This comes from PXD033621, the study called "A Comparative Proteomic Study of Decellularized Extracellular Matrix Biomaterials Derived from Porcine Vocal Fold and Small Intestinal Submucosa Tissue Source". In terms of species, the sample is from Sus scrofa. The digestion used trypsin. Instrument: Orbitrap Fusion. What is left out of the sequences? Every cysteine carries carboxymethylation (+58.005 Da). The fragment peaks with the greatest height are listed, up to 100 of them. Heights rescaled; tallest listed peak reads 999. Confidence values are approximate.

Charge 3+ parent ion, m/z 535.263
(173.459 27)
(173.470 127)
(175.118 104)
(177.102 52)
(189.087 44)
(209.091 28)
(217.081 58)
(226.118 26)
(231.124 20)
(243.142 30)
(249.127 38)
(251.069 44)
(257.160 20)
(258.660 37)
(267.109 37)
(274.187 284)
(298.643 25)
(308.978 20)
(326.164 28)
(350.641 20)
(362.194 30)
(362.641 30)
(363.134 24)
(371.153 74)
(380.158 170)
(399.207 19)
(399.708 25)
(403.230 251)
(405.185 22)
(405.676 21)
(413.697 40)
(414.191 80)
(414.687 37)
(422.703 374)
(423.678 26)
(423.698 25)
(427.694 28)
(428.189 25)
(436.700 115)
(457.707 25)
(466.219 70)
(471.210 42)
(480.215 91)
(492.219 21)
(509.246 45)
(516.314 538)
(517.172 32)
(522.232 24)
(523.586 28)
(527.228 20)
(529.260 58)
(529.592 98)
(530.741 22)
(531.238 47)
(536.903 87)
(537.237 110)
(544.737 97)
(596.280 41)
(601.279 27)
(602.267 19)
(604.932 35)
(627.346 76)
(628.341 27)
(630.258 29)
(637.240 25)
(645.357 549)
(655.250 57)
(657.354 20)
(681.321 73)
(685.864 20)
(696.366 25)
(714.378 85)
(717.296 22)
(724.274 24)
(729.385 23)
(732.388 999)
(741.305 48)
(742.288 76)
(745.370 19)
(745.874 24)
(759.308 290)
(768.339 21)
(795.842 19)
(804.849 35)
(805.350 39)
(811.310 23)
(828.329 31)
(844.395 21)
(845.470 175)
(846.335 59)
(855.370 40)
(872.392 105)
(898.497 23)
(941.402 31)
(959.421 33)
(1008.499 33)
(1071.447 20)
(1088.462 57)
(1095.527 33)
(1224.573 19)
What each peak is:
- y1 +R, 175.118
- y2 +V, 274.187
- y3 +E, 403.230
- y4 +L, 516.314
- y4++, 258.660
- y5 +E, 645.357
- y6 +S, 732.388
- y7 +I, 845.470
- y8 +M[Dioxidation], 1008.499
- y9 +S, 1095.527
- y10 +E, 1224.573
- y11++ +H, 681.321
- y12++ +K, 745.370
- b2 +NK, 243.142
- b4 +HE, 509.246
- b5 +S, 596.280
- b5++, 298.643
- b6 +M[Dioxidation], 759.308
- b6++, 380.158
- b7 +I, 872.392
- b7++, 436.700
- b8 +S, 959.421
- b8++, 480.215
- b9 +E, 1088.462
- b9++, 544.737
- b10++ +L, 601.279
- y2-NH3, 257.160
- y5-H2O, 627.346
- y6-H2O, 714.378
- b2-NH3, 226.118
- b3-H2O, 362.194
- b4-NH3, 492.219
- b6-H2O, 741.305
- b6-NH3, 742.288
- b6-H2O++, 371.153
- b7-NH3, 855.370
- b7-H2O++, 427.694
- b7-NH3++, 428.189
- b8-H2O++, 471.210
- b9-NH3, 1071.447
- a7, 844.395
- p-H2O+++, 529.260
- p-NH3+++, 529.592
- int. ES-CO, 189.087
- int. ES, 217.081
- int. SM[Dioxidation], 251.069
- int. HE, 267.109
- int. HESM[Dioxidation], 517.172
- y12++ 13C, 745.874
Interpretation: NKHESM[Dioxidation]ISELEVR - 90%
Modifications: dioxidation on M6
Elemental formula: C65H110N20O25S
Theoretical neutral mass: 1602.7672 Da
Share of listed intensity explained: 71%
Bonds covered: 12 of 12
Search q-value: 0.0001
Residues the ladder does not order: none